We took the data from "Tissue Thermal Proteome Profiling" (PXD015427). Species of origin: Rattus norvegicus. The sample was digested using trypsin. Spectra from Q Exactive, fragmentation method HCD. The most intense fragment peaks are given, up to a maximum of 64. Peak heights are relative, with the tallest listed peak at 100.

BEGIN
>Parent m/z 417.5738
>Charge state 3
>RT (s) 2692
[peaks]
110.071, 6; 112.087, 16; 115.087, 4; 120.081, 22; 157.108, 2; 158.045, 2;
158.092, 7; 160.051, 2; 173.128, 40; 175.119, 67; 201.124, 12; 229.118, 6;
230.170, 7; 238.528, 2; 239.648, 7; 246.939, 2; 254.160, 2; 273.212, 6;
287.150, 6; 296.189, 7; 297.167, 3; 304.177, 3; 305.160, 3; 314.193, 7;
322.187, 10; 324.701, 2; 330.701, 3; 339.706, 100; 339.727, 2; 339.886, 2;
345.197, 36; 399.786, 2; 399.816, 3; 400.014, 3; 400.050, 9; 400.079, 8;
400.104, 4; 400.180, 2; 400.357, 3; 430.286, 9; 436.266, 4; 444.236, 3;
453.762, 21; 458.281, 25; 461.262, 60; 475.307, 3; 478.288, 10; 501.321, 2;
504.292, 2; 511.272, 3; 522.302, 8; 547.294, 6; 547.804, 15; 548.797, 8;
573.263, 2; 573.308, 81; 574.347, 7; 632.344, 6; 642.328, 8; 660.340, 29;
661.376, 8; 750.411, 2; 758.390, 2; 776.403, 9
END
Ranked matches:
- (tmt)-DLDSIFRR (secure)
Molecular formula: C52[13C]4H92N15[15N]O16
Mass error: +1.1 ppm
Matched intensity: 81%
Backbone bonds with an ion: 6 of 7
Fragment ions: 175.119 = y1 | 478.288 = y3 | 239.648 = y3(2+) | 296.189 = y4(2+) | 339.706 = y5(2+) | 453.762 = y7(2+) | 345.197 = b1 | 458.281 = b2 | 573.308 = b3 | 660.340 = b4 | 157.108 = y1-H2O | 158.092 = y1-NH3 | 314.193 = y2-NH3 | 461.262 = y3-NH3 | 574.347 = y4-NH3 | 661.376 = y5-NH3 | 330.701 = y5-H2O(2+) | 776.403 = y6-NH3 | 642.328 = b4-H2O | 430.286 = a2 | 632.344 = a4 | 173.128 = internal SI-CO | 201.124 = internal SI | 229.118 = internal LD | 304.177 = internal FR | 504.292 = internal SIFR | 112.087 = imm R-NH3 | 120.081 = imm F | 230.170 = whole tag